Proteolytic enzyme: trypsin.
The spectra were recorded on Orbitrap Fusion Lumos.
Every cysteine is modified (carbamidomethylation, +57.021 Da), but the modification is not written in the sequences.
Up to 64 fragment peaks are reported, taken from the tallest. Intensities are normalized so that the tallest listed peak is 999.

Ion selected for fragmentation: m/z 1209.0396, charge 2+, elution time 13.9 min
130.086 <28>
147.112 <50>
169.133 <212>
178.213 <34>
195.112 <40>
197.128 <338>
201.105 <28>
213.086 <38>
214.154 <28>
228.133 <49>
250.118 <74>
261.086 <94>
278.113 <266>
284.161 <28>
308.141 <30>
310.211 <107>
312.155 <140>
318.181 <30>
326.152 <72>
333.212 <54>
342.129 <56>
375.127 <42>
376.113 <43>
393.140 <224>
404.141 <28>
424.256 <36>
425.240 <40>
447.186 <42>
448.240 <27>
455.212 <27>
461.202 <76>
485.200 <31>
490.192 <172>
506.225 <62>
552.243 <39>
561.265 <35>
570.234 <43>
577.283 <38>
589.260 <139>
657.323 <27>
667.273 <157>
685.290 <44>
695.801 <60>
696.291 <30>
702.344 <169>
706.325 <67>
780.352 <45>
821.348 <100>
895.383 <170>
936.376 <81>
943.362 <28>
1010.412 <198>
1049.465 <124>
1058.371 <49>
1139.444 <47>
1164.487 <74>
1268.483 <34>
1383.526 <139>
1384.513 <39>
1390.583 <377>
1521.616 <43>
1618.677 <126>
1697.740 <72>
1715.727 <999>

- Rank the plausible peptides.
  NYDPVLPPMPEDIDDEEDSVK
Match probability: 0.99
Not ruled out: nothing close

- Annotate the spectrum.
  y15 1715.727 | y12 1390.583 | int. PV 197.128 | b2 278.113 | b3 393.140 | int. PV-CO 169.133 | b4 490.192 | b6 702.344 | int. PPMPED 667.273 | int. DPV 312.155 | b5 589.260 | y14 1618.677 | y9 1049.465 | int. PVL 310.211 | y7 821.348 | b2-NH3 261.086 | y8 936.376 | a2 250.118 | y10 1164.487 | int. PPM 326.152 | y6 706.325 | y12^2 695.801 | int. PED 342.129 | y3 333.212 | y1 147.112 | b3-NH3 376.113 | y13 1521.616 | b3-H2O 375.127 | int. PP 195.112 | int. DPVL 425.240 | int. PPMPE 552.243 | y5 577.283 | int. DP 213.086 | a5 561.265 | y1-NH3 130.086 | int. PEDI 455.212 | y4 448.240

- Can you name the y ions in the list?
  y1, y3, y4, y5, y6, y7, y8, y9, y10, y12, y13, y14 and y15.

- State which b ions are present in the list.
  b2, b3, b4, b5 and b6.

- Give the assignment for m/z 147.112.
  m/z: 147.112 | Ion: y1 | Description: the last residue (K), charge 1+